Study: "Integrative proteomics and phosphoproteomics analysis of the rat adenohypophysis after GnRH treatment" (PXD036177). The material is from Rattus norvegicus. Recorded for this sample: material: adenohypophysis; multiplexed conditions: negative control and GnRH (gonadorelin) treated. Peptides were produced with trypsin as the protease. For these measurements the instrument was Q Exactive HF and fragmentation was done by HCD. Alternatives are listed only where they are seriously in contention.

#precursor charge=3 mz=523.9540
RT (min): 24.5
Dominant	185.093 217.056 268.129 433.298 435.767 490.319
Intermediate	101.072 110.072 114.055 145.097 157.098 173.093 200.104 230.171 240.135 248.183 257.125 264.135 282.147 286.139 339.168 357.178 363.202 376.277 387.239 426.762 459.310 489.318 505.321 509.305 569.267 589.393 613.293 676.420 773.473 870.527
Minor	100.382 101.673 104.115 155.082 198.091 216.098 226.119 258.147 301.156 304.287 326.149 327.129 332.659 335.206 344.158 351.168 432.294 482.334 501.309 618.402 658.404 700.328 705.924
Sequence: [Acetyl]-AATAQQSPPSVGGK[TMT6plex]
P(correct): 99%
Mods: acetylation on the N-terminus and a TMT 6/10/11-plex tag on K14 | Elemental formula: C64[13C]4H113N18[15N]O23 | Theoretical neutral mass: 1568.8361 Da | Mass error: +2.6 ppm | Share of listed intensity explained: 76% | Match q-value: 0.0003 | Stretches of unproven order: none
Fragment annotation:
- y3, 490.319
- y7(2+), 435.767
- b3-H2O, 268.129
- b2, 185.093
- y2, 433.298
- b4-H2O, 339.168
- b3, 286.139
- y6, 773.473
- y5, 676.420
- y1, 376.277
- y4, 589.393
- cleaved tag, 230.171
- y7, 870.527
- int. SPP-H2O, 264.135
- a2, 157.098
- y6(2+), 387.239
- int. AQ, 200.104
- imm(Q), 101.072
- b1, 114.055
- int. AT, 173.093
- int. SPP, 282.147
- int. AT-CO, 145.097
- int. QQ, 257.125
- y7-H2O(2+), 426.762
- b6, 613.293
- b4, 357.178
- a3, 258.147
- int. QQS, 344.158
- b7, 700.328
- y5-H2O, 658.404
- int. QQS-H2O, 326.149
- int. QS, 216.098
- int. AT-H2O, 155.082